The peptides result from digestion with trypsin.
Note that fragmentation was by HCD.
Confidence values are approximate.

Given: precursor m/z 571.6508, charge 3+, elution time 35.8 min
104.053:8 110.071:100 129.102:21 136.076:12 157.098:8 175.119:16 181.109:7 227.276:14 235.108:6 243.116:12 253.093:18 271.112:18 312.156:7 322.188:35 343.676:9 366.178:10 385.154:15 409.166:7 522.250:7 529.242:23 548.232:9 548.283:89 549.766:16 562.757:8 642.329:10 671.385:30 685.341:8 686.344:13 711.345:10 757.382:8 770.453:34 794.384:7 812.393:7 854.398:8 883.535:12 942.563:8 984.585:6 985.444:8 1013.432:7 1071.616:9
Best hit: HDLYLSTLVVRPGDK, almost certain
Modified residues: none; Order taken from the database: H1-D2, V10-K15
Assignments:
* 671.385 = y6
* 770.453 = y7
* 883.535 = y8
* 984.585 = y9
* 1071.616 = y10
* 253.093 = b2
* 366.178 = b3
* 529.242 = b4
* 642.329 = b5
* 129.102 = y1-H2O
* 711.345 = b6-H2O
* 812.393 = b7-H2O
* 110.071 = imm. H
* 136.076 = imm. Y